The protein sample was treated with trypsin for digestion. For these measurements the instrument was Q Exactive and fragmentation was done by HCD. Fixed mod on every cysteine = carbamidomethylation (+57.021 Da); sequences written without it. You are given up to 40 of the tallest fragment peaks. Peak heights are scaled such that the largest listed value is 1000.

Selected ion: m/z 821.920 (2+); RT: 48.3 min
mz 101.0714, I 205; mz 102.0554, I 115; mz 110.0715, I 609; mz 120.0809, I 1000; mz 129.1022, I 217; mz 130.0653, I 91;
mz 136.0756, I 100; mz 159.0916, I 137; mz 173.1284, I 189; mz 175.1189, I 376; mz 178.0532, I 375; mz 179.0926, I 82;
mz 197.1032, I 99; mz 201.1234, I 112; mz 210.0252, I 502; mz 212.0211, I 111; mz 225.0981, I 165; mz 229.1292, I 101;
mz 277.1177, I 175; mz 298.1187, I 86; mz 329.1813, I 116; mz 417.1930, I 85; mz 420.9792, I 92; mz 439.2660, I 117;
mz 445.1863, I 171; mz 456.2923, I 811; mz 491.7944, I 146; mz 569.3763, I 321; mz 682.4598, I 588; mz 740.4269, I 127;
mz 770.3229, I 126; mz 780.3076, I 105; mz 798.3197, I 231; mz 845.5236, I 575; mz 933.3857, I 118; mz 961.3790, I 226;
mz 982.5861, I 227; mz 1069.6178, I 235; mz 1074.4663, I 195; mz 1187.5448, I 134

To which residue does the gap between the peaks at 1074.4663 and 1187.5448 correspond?
The interval measures 113.0785 and matches leucine or isoleucine (L/I), residue mass 113.0841.

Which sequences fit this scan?
1. [-17.0265]-QWFESHYLLPLAR | 99%

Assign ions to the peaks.
101.0714 -> imm(Q), 102.0554 -> imm(E), 110.0715 -> imm(H), 120.0809 -> imm(F), 136.0756 -> imm(Y), 159.0916 -> imm(W), 175.1189 -> y1+, 197.1032 -> internal SH-CO, 225.0981 -> internal SH, 229.1292 -> y2-NH3+, 277.1177 -> internal FE, 298.1187 -> b2+, 417.1930 -> a3+, 439.2660 -> y4-NH3+, 445.1863 -> b3+, 456.2923 -> y4+, 491.7944 -> y8++, 569.3763 -> y5+, 682.4598 -> y6+, 770.3229 -> a6+, 780.3076 -> b6-H2O+, 798.3197 -> b6+, 845.5236 -> y7+, 933.3857 -> a7+, 961.3790 -> b7+, 982.5861 -> y8+, 1069.6178 -> y9+, 1074.4663 -> b8+, 1187.5448 -> b9+